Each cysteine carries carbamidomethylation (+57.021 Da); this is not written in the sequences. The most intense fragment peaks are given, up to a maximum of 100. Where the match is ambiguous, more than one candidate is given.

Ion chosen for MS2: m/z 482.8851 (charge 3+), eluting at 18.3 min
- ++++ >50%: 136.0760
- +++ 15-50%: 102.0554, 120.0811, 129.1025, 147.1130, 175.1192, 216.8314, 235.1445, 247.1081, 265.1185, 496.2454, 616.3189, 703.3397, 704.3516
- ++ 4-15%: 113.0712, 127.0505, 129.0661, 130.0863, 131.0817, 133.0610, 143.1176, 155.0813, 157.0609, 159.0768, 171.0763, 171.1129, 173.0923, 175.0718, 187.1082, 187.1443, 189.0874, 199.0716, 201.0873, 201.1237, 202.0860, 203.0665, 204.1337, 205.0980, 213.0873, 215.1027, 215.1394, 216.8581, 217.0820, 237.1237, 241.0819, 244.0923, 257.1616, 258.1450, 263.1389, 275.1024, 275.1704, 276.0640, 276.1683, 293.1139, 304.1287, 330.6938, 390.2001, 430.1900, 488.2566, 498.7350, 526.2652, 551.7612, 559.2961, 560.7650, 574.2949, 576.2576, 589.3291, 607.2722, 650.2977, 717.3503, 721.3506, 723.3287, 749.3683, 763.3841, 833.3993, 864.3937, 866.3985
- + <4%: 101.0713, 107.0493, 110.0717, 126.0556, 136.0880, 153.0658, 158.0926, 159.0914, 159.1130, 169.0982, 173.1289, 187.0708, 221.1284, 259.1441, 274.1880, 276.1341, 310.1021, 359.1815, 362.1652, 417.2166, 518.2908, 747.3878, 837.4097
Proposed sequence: EYGTYEN(deam)AKDQK
Match probability: 99%
Elemental formula: C62H91N15O25; Monoisotopic mass: 1445.6311 Da; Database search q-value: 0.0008; Measured neutral mass: 1445.633 Da; Order taken from the database: E1-Y2, G3-T4
Annotation: 147.1130 y1, 275.1704 y2, 390.2001 y3, 518.2908 y4, 589.3291 y5, 704.3516 y6, 833.3993 y7, 498.7350 y8²⁺, 293.1139 b2, 129.1025 y1-H2O, 130.0863 y1-NH3, 257.1616 y2-H2O, 258.1450 y2-NH3, 650.2977 y11-H2O²⁺, 275.1024 b2-H2O, 102.0554 a1, 265.1185 a2, 430.1900 internal N(deam)AKD, 101.0713 immonium Q, 136.0760 immonium Y

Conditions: Species in the dataset: Homo sapiens and Mus musculus. For digestion, trypsin was used. Spectra were acquired by HCD fragmentation.